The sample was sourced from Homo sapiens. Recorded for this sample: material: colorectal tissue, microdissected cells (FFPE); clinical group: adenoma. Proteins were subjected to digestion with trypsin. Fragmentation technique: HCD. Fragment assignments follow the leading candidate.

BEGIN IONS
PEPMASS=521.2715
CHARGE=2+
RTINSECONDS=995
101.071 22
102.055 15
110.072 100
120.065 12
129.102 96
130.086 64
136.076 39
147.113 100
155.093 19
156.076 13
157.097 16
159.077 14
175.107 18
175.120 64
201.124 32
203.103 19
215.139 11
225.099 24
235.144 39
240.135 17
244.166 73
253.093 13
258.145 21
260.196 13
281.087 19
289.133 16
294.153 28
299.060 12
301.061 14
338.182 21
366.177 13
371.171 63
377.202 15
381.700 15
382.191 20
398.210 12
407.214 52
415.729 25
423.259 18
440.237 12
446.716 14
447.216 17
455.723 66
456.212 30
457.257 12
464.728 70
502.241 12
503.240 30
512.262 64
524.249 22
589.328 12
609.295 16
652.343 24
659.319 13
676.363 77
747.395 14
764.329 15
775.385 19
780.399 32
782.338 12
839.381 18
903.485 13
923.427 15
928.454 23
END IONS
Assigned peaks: {"147.113": "y1", "110.072": "immonium H", "129.102": "y1-H2O", "676.363": "y6", "464.728": "y8^2+", "455.723": "y8-H2O^2+", "512.262": "precursor-H2O^2+", "130.086": "y1-NH3", "407.214": "y7^2+", "201.124": "a2", "456.212": "y8-NH3^2+", "225.099": "HS internal", "928.454": "y8", "101.071": "immonium Q", "338.182": "a3", "764.329": "b7-H2O", "366.177": "b3", "253.093": "N[Deamidated]H internal", "260.196": "y2", "398.210": "y7-H2O^2+", "589.328": "y5", "782.338": "b7"}
Ranked matches:
#1 IN[Deamidated]HSNQSIK: firm, 99%
Elemental formula: C43H72N14O16
Precursor error: +3.2 ppm
Explained intensity: 50%
Bond coverage: 6 of 8
Measured neutral mass: 1040.528 Da
Residues the ladder does not order: N5-S7